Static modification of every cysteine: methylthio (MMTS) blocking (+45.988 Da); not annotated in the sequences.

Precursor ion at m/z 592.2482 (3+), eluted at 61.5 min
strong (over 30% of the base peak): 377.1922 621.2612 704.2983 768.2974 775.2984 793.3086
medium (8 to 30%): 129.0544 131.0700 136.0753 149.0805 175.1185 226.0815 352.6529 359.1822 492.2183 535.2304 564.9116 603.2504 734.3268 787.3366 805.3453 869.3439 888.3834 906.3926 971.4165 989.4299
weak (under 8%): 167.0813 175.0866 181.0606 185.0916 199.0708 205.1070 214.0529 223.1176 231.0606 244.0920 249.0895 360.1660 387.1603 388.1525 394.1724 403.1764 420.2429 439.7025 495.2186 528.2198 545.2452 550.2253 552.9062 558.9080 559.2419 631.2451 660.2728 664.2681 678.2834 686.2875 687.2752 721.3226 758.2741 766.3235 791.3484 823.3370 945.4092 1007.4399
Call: ENYRDDLTM[Oxidation]EDW[Oxidation]R
How sure: very likely
Competing matches: -
PTMs: oxidation on M9 and oxidation on W12; Share of listed intensity explained: 74%; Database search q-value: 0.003; Observed mass: 1773.723 Da
Annotation: immonium Y at 136.0753 | y1 at 175.1185 | b2-18 at 226.0815 | internal DD at 231.0606 | b2 at 244.0920 | internal TM[Oxidation] at 249.0895 | y2-18 at 359.1822 | y2-17 at 360.1660 | y2 at 377.1922 | internal RDD at 387.1603 | b6-18^2 at 388.1525 | y3 at 492.2183 | b8-18^2 at 495.2186 | b4-18 at 545.2452 | internal YRDD at 550.2253 | y4-18 at 603.2504 | y4 at 621.2612 | b5-18 at 660.2728 | b5 at 678.2834 | y5-64 at 704.2983 | y11-64^2 at 734.3268 | y11^2 at 766.3235 | y5 at 768.2974 | b6-18 at 775.2984 | b6 at 793.3086 | y6-64 at 805.3453 | y6 at 869.3439 | b7-18 at 888.3834 | b7 at 906.3926 | b8-18 at 989.4299 | b8 at 1007.4399

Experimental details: Organism(s): Marchantia polymorpha. Enzyme used for proteolysis: trypsin. Peptides were fragmented with HCD and the spectra were recorded on Orbitrap Exploris 480.